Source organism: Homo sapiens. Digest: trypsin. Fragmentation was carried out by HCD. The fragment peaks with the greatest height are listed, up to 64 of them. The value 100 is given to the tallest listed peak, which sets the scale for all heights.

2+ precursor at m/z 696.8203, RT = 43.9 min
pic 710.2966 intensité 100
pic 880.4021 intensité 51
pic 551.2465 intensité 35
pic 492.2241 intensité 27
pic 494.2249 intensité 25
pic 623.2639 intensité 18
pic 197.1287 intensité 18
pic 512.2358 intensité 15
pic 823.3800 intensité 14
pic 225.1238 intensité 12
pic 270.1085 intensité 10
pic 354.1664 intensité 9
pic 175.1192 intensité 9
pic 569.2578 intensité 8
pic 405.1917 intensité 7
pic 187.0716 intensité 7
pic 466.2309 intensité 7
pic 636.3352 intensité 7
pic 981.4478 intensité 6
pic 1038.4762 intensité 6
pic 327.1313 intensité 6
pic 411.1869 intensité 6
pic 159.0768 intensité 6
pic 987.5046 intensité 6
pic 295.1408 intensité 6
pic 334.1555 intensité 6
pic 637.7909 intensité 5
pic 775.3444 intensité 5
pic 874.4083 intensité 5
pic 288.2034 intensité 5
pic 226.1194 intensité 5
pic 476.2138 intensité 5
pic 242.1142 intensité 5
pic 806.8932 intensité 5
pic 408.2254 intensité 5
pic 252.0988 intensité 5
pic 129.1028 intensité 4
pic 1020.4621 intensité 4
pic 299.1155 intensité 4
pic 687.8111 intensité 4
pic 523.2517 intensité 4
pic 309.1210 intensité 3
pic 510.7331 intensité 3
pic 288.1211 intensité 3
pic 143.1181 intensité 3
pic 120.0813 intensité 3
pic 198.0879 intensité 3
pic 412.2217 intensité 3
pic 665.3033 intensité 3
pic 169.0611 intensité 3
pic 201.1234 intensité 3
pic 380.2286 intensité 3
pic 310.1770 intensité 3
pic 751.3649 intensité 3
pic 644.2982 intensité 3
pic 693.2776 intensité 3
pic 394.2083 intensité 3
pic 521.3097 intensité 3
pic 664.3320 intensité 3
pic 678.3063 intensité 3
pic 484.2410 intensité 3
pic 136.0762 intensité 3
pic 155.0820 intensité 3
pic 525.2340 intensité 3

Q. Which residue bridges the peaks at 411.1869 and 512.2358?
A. A gap of 101.0489 fits threonine (T), residue mass 101.0477.

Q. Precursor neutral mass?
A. 1391.626 Da, which is the difference m/z − 1.00728 multiplied by 2.

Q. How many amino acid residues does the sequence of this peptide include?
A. 13 amino acid residues.

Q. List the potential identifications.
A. (-17.03)-QIEGTGISMSAC(+57.02)R
Confidence in the match: firm
Other possibilities: none in contention

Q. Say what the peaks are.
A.
ion	m/z
y1	175.1192
b2	225.1238
b3	354.1664
b4	411.1869
b5	512.2358
b6	569.2578
y6-H2O	693.2776
b5-H2O	494.2249
b6-H2O	551.2465
b7-H2O	664.3320
b8-H2O	751.3649
a2	197.1287
a5	484.2410
precursor-H2O++	687.8111
int(EGT-H2O)	270.1085
int(EGT)	288.1211

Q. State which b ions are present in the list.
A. b2, b3, b4, b5 and b6.